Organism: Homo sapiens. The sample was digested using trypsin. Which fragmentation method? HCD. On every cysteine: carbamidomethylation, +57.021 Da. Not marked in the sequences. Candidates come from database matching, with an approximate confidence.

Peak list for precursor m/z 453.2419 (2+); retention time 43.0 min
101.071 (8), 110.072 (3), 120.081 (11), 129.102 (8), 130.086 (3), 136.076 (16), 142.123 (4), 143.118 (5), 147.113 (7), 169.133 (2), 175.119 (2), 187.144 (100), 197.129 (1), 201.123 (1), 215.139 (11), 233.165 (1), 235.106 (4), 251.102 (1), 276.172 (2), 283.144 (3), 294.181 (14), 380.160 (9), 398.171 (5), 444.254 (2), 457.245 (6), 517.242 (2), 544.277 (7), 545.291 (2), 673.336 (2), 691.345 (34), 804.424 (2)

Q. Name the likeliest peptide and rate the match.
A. TIFSYFK
ID confidence: 0.99

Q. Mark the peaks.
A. 187.144 a2 | 691.345 y5 | 136.076 imm Y | 294.181 y2 | 215.139 b2 | 120.081 imm F | 380.160 internal FSY-H2O | 129.102 y1-H2O | 544.277 y4 | 147.113 y1 | 457.245 y3 | 398.171 internal FSY | 235.106 internal FS | 130.086 y1-NH3 | 673.336 y5-H2O | 276.172 y2-H2O | 804.424 y6 | 197.129 b2-H2O | 251.102 internal SY